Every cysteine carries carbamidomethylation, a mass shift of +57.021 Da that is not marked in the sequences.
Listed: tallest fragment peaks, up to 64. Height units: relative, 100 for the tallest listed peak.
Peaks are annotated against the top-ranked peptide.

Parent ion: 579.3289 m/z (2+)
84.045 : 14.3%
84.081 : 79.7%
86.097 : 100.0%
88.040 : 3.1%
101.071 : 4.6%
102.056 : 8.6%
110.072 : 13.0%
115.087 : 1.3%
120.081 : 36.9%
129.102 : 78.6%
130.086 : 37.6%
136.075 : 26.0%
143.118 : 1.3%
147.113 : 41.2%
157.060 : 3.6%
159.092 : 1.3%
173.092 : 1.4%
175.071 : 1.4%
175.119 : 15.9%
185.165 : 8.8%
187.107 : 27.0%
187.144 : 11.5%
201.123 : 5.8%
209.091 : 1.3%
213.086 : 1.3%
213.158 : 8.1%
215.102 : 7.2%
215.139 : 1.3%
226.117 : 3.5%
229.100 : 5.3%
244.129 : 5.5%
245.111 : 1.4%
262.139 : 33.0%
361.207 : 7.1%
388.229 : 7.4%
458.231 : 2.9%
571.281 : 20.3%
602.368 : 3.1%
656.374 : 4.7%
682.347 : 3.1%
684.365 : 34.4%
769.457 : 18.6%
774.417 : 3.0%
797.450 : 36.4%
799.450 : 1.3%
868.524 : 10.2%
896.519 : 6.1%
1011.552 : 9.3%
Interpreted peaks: 147.113 y1, 262.139 y2, 361.207 y3, 571.281 b5, 684.365 b6, 797.450 b7, 896.519 b8, 1011.552 b9, 129.102 y1-H2O, 130.086 y1-NH3, 244.129 y2-H2O, 245.111 y2-NH3, 656.374 a6, 769.457 a7, 868.524 a8, 185.165 internal LV-CO, 187.107 internal VD-CO, 213.158 internal LV, 215.102 internal VD, 84.045 imm E-H2O, 84.081 imm K-NH3, 86.097 imm L/I, 88.040 imm D, 102.056 imm E
Leading candidate: GDRIELLVDK
Match confidence: 99%
PTMs: none
Theoretical neutral mass: 1156.6452 Da
Explained intensity: 79%
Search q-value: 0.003
Precursor neutral mass: 1156.643 Da

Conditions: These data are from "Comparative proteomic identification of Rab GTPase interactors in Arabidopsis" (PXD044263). The sample originates from Arabidopsis thaliana. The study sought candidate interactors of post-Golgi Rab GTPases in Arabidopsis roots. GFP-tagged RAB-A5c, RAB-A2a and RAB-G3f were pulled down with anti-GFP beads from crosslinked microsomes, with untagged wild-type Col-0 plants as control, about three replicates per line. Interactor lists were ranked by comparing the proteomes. Sample conditions: strain: Col-0; material: roots; treatment: naphthyl acetic acid; dose: 5 µM; time: 3 days after treatment (17 days growth); medium: 0.3x Murashige and Skoog, 1% sucrose, liquid; extract: anti-GFP co-immunoprecipitation of crosslinked microsomes. The peptides come from proteins digested with trypsin. Acquisition was done on Q Exactive.